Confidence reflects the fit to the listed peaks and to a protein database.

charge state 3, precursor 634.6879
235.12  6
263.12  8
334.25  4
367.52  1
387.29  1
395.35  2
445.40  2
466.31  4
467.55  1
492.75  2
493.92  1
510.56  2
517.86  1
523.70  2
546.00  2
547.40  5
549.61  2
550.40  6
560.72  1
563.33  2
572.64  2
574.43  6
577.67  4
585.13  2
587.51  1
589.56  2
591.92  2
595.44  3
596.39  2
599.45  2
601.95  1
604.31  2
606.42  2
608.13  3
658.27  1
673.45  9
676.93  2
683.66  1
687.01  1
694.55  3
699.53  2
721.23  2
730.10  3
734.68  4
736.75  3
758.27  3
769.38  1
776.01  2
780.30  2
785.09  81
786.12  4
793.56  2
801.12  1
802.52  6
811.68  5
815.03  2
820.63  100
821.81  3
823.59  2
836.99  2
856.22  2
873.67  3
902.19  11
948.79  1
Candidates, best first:
* VYAPVGTHETLLAYLVR (prob. 99%)
Modified residues: none; Formula: C89H140N22O24; Matched intensity: 64%; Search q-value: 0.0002; Neutral mass: 1901.042 Da; Order not fixed by the main ion series: V5-T7, H8-L11, L12-A13, Y14-L15, V16-R17
Interpreted peaks: 820.63 [y15++]; 785.09 [y14++]; 902.19 [y16++]; 263.12 [b2]; 235.12 [a2]; 550.40 [y4]; 734.68 [y6]; 334.25 [b3]; 736.75 [y13++]; 608.13 [y10++]; 815.03 [b15++]

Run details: The digestion used trypsin. Fragment m/z values are accurate only to about 0.5.